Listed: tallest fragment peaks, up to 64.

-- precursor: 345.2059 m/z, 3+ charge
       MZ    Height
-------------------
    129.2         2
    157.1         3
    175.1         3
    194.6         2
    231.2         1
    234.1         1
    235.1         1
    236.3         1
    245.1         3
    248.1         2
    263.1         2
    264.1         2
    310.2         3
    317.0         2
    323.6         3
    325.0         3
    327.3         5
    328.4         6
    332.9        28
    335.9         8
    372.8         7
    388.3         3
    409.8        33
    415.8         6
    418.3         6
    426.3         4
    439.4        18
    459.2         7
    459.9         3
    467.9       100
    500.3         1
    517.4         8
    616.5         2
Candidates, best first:
* VGNFVEIKK	0.99
Modified residues: none
Error: -0.9 ppm
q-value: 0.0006
Species: Staphylococcus aureus
Precursor neutral mass: 1032.596 Da
Identified fragments: 388.3 [y(3) +IKK] | 439.4 [y(7)(2+)] | 467.9 [y(8)(2+) +G] | 157.1 [b(2) +VG] | 418.3 [b(4) +NF] | 517.4 [y(4) or b(5)]

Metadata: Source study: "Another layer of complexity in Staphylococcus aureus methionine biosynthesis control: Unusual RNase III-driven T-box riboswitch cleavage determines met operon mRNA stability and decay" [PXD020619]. organism=Staphylococcus aureus subsp. aureus str. Newman. Conditions of this sample: strain: Newman; material: cells; medium: chemically defined medium without methionine; treatment: methionine addition after methionine deprivation; dose: 10 mM methionine. Proteins were subjected to digestion with trypsin. Expect fragment mass errors of up to 0.5 m/z.